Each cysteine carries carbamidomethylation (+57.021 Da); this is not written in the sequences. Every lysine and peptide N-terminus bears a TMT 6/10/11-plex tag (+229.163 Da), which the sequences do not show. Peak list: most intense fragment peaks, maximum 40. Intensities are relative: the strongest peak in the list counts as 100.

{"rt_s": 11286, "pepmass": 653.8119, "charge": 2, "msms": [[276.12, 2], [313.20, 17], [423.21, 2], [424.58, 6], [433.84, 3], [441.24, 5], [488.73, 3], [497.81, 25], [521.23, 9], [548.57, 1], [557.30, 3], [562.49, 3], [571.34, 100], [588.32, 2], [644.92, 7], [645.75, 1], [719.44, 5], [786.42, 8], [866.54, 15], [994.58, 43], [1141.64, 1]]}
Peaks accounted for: y2 +FF at 313.20, y3 +Q at 441.24, y4 +F at 588.32, y6 +PT at 786.42, b2 +CM at 521.23, b4 +PT at 719.44, b5 +F at 866.54, b6 +Q at 994.58, b7 +F at 1141.64, y3-18 at 423.21, y4-17 at 571.34, parent-18(2+) at 644.92
Best hit: CMPTFQFF (99%)
Modified residues: only the fixed ones; Theoretical neutral mass: 1305.6089 Da; Bonds covered: 5 of 7; Protein's organism: Homo sapiens; Neutral mass: 1305.609 Da; Order not fixed by the main ion series: C1-M2, P3-T4

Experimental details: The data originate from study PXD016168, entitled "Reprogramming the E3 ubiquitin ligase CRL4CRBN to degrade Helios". The analysed material came from Homo sapiens. Recorded for this sample: run type: fraction series; strain: Jurkat; material: cells; health: T-cell acute lymphoblastic leukemia cell line; time: 4 hours; tmt channels: vehicle (DMSO) x3, ALV1 1 µM, ALV2 1 µM; fraction: 13. The peptides result from digestion with trypsin. Fragment spectra were generated by CID and measured on Orbitrap Fusion Lumos. Low-resolution MS/MS; allow 0.5 m/z on fragment masses.